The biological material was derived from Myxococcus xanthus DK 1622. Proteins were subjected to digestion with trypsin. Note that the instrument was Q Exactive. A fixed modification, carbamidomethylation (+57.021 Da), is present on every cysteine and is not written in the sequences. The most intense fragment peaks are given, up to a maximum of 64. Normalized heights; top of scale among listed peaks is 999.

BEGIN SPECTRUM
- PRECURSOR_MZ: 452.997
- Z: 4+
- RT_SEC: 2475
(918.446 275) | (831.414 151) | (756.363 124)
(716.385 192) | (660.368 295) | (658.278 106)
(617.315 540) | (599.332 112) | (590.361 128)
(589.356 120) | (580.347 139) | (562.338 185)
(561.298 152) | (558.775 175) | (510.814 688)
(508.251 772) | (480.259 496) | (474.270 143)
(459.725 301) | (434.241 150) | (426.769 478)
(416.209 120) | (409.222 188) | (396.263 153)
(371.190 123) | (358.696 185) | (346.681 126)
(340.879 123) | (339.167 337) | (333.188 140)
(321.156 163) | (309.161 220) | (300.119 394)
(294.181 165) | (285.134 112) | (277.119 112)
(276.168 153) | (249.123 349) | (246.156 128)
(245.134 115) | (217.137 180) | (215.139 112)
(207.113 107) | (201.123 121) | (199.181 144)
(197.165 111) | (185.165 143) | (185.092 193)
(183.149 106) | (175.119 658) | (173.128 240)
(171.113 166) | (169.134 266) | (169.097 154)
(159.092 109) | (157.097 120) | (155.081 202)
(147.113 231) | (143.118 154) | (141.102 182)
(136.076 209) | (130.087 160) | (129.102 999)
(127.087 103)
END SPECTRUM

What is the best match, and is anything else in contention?
KLPGPSLTPSDVHAYAR, probability 99%

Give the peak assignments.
{"imm Y": 136.076, "y(1)": 175.119, "y(2)": 246.156, "int. PSD": 300.119, "y(5)^2+": 309.161, "y(9)^3+": 339.167, "y(6)^2+": 358.696, "b(4)": 396.263, "y(3)": 409.222, "y(7)^2+": 416.209, "y(8)^2+": 459.725, "y(4)": 480.259, "y(9)^2+": 508.251, "y(10)^2+": 558.775, "b(6)-H2O": 562.338, "b(6)": 580.347, "y(5)": 617.315, "y(6)": 716.385, "y(7)": 831.414, "y(8)": 918.446}

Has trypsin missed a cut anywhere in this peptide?
The sequence shows 1: after K1.

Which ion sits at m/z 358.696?
You are looking at y(6)^2+ at m/z 358.696, which corresponds to the last 6 residues (VHAYAR), charge 2+.

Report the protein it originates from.
glutathione transferase (MXAN_1427, Q1DCD9), residues 76 to 92.

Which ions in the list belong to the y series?
y1, y2, y3, y4, y5, y6, y7, y8, y9 and y10.